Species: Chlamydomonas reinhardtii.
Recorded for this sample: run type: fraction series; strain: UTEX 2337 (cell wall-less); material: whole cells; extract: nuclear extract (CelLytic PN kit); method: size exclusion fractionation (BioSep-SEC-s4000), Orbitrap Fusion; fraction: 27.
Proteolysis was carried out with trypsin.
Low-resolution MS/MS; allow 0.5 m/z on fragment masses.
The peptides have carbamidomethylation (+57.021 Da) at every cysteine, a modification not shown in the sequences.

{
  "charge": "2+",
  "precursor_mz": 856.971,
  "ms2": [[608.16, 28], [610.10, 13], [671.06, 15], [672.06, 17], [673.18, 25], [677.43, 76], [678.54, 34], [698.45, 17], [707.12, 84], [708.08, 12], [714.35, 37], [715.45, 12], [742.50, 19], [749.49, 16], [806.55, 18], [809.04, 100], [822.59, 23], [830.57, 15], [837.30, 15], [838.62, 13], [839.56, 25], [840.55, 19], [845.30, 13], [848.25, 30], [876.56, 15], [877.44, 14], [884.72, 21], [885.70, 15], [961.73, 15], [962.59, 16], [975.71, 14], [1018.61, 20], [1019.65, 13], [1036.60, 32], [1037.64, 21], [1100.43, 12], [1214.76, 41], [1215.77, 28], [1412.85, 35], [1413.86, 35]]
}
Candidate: GTAAPTPAAVAQPPAPAPK, 0.90
PTMs: none
Chemical formula: C77H125N21O23
Monoisotopic mass: 1711.9257 Da
Share of listed intensity explained: 53%
Bond coverage: 6 of 18
From protein: Uncharacterized protein (CHLRE_06g280050v5, A0A2K3DPK1)
Neutral mass: 1711.927 Da
What each peak is: 677.43 y7; 876.56 y9; 975.71 y10; 1214.76 y13; 608.16 y13^2; 1412.85 y15; 707.12 y15^2; 742.50 y16^2; 837.30 b10; 1036.60 b12; 1018.61 b12-H2O; 848.25 p-H2O^2; 678.54 y7 13C; 1019.65 b12-H2O 13C; 1037.64 b12 13C; 1215.77 y13 13C; 1413.86 y15 13C